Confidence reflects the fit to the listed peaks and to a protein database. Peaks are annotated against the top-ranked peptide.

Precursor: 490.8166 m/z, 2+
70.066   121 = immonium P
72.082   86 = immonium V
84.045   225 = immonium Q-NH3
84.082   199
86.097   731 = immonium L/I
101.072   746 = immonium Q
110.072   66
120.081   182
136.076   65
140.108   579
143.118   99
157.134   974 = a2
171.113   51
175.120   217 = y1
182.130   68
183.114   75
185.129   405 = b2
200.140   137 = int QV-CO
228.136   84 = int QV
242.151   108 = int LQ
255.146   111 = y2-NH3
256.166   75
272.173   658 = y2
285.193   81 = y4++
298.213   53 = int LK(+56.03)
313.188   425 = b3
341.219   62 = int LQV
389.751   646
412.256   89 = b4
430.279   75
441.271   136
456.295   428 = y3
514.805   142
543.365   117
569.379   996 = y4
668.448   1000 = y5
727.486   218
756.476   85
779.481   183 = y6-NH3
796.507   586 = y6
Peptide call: ALQVLK(+56.03)PR (prob. 90%)
Chemical formula: C45H81N13O11 | Calculated monoisotopic mass: 979.6179 Da | Mass error: +0.8 ppm | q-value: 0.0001 | Protein match: Glycerophosphodiester phosphodiesterase 1 (GDE1, Q9NZC3) | Protein positions: 55-62 | Organism: Homo sapiens | Neutral mass: 979.619 Da

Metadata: The biological source of the sample is Homo sapiens. Sample conditions: strain: U2OS; material: cells (histone gel bands from total extract). Protease: trypsin. Recorded with HCD fragmentation (instrument: Q Exactive HF).